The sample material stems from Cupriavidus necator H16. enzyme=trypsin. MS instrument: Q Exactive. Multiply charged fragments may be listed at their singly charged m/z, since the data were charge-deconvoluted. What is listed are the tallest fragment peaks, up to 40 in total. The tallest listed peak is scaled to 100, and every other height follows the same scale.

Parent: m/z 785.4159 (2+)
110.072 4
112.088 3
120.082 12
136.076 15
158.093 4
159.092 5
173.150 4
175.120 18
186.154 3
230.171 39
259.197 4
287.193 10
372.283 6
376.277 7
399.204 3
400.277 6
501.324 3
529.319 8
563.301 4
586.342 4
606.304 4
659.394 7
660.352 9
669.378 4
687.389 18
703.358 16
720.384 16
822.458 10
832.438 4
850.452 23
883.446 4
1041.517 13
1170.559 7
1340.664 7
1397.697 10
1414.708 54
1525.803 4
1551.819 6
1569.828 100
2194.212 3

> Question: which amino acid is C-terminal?
R, arginine.

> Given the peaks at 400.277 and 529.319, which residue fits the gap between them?
The spacing comes out at 129.042. That corresponds to glutamate (E), residue mass 129.043.

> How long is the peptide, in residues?
12 residues in total.

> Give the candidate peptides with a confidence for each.
[+229.1629]-GLEGTYPPFGFR
ID confidence: 99%
Close rivals: none in contention

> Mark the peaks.
112.088,imm. R-NH3
120.082,imm. F
136.076,imm. Y
158.093,y1-NH3
175.120,y1
230.171,cleaved tag
259.197,a1
287.193,b1
372.283,a2
399.204,int PPFG
400.277,b2
501.324,a3
529.319,b3
586.342,b4
606.304,y5-NH3
659.394,a5
669.378,b5-H2O
687.389,b5
703.358,y6-NH3
720.384,y6
822.458,a6
832.438,b6-H2O
850.452,b6
883.446,y7
1041.517,y9
1170.559,y10
1569.828,parent

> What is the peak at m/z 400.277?
m/z 400.277 is b2: the first 2 residues (GL), charge 1+.

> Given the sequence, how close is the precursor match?
-1.1 ppm, based on a calculated m/z of 785.4168.